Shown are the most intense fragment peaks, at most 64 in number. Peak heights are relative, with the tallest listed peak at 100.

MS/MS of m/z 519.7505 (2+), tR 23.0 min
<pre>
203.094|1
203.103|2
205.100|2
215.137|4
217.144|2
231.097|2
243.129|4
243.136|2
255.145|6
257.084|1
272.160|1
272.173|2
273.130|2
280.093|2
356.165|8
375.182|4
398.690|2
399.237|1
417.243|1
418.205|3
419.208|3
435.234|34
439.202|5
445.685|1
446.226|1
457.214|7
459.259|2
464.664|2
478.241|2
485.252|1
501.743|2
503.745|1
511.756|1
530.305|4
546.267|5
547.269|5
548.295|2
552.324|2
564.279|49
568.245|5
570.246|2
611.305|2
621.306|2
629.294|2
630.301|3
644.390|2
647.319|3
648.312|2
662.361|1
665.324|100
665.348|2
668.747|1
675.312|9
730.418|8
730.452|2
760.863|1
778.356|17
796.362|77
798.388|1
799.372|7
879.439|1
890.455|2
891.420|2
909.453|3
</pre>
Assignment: ELMTEYPR
Assignment confidence: 99%
Modifications: none; Formula: C45H71N11O15S; Theoretical neutral mass: 1037.4852 Da; Precursor mass error: +1.2 ppm; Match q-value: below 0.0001; Source protein: DNA-directed RNA polymerase subunit beta (rpoB, Q57CP8); Location: 1009-1016; Order not fixed by the main ion series: P7-R8
Peak assignments:
ion	m/z
y5	665.324
y6	796.362
y4	564.279
y3	435.234
y6-H2O	778.356
b3-H2O	356.165
b4-H2O	457.214
y2-NH3	255.145
y4-H2O	546.267
a2	215.137
y7	909.453
y3-NH3	418.205
y5-H2O	647.319
internal-TE	231.097
b2	243.136
y2	272.173
y6++	398.690
internal-TE-CO	203.103
y7-H2O++	446.226

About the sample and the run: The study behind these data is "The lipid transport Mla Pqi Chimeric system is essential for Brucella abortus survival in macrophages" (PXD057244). Biological source: Brucella abortus. Sample details: material: cell lysate; extract: Strep-tag affinity pull-down of MpcA (MagStrep XT beads). Digested with trypsin. Data acquired on timsTOF Pro.